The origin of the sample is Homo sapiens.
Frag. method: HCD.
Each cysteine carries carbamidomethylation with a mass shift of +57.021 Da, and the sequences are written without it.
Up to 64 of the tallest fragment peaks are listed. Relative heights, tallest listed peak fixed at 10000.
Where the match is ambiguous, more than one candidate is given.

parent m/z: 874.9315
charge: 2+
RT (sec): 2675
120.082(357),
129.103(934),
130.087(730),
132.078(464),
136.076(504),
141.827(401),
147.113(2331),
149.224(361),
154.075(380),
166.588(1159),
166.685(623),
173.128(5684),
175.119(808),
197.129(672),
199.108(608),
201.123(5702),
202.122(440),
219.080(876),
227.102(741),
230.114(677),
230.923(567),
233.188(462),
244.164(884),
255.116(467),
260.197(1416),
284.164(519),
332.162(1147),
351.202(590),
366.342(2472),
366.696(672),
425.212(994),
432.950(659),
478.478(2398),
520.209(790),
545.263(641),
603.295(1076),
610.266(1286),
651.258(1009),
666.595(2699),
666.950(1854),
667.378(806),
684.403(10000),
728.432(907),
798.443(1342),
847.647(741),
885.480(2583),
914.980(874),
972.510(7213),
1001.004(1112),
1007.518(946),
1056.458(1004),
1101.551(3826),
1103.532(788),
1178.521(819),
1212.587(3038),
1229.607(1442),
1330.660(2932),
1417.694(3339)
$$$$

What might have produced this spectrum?
SIMSTQESSNPNNVLK
Estimated confidence: firm, 99%
Alternative assignments: none in contention

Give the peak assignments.
y1-H2O 129.103 | y1-NH3 130.087 | y1 147.113 | a2 173.128 | b2 201.123 | internal MS 219.080 | internal TQ 230.114 | y2 260.197 | b3 332.162 | internal PNNV 425.212 | y6-NH3 667.378 | y6 684.403 | y7 798.443 | y8 885.480 | y9 972.510 | y10 1101.551 | y11-NH3 1212.587 | y11 1229.607 | y12 1330.660 | y13 1417.694